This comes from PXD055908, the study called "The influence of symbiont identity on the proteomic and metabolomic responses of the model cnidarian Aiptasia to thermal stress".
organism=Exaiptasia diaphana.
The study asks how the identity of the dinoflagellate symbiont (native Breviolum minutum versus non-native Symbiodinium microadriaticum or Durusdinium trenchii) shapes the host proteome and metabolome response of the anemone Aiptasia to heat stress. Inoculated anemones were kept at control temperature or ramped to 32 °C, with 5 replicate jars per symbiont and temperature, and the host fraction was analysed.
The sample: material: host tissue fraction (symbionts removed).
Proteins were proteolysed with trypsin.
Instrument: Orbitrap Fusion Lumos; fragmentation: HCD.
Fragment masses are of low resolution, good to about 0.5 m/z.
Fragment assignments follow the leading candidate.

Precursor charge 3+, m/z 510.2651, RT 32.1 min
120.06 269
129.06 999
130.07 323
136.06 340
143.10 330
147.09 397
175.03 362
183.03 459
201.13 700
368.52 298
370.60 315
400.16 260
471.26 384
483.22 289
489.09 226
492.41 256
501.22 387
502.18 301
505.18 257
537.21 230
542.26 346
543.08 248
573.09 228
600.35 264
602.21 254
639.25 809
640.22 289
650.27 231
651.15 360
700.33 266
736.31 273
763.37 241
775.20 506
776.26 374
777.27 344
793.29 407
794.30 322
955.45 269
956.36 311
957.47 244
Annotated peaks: [(639.25, "y7"), (201.13, "a2"), (793.29, "b7 or y9"), (471.26, "y5"), (175.03, "y1"), (651.15, "y13(2+)"), (542.26, "y6"), (136.06, "imm. Y"), (956.36, "y10"), (368.52, "y8(2+) or b6(2+)"), (640.22, "y7 M+1"), (736.31, "b6 or y8"), (700.33, "y14(2+)"), (600.35, "y12(2+)"), (400.16, "y4"), (573.09, "b5")]
Leading candidate: EVTDKYGPPAAAGPR (prob. 0.99)
Elemental formula: C67H105N19O22
Calculated monoisotopic mass: 1527.7682 Da
Precursor mass error: +3.5 ppm
From protein: PLAT domain-containing protein (A0A913YSR0)
Species: Exaiptasia diaphana
Order not fixed by the main ion series: D4-K5, Y6-P8, A12-P14